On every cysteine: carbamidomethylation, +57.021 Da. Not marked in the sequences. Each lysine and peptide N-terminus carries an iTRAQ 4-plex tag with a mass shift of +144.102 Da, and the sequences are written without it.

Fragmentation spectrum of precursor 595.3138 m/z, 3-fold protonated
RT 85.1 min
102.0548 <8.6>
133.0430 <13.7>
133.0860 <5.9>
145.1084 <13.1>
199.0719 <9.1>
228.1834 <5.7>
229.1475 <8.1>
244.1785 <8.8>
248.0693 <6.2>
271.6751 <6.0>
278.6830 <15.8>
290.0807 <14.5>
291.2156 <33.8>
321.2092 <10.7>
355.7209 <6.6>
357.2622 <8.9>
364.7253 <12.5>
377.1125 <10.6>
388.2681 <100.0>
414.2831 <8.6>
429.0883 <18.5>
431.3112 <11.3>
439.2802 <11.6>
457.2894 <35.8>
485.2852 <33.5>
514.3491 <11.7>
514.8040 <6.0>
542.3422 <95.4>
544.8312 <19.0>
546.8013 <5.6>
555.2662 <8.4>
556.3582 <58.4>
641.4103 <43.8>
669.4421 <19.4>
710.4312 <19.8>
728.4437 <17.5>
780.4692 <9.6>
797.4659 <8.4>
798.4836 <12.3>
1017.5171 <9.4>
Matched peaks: y2 = 388.2681, b4 = 542.3422, y4-98 = 556.3582, b5 = 641.4103, y3-98 = 457.2894, y1 = 291.2156, b6-18 = 710.4312, y5-98 = 669.4421, b6 = 728.4437, y4-98^2+ = 278.6830, internal CE = 290.0807, C(cam) immonium = 133.0430, intact tag = 145.1084, y6-98 = 798.4836, a4 = 514.3491, internal SCE = 377.1125, b8 = 1017.5171, b2 = 357.2622, b1 = 244.1785, b3 = 414.2831, E immonium = 102.0548, y3 = 555.2662, y3-98^2+ = 229.1475, internal SC = 248.0693
Peptide matches:
1. VLGQVSCELVS(ph)PK - 0.99
Modified residues: phosphorylation on S11
Elemental formula: C69[13C]6H131N18[15N]2O25PS
Theoretical neutral mass: 1782.9195 Da
Precursor error: +0.1 ppm
Matched intensity: 76%
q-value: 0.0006
Source protein: Exosome complex component RRP45 (EXOSC9, Q06265)
Position in protein: 55-67
Organism: Homo sapiens

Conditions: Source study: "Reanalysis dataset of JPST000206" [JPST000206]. Origin (species): Homo sapiens. Sample details: strain: HCT116; material: cells; extract: IMAC phosphopeptide enrichment; itraq mix: metastatic clone (116, 117) and non-metastatic parent clone (114, 115). Protein cleavage by trypsin. Acquisition was done on LTQ Orbitrap Velos.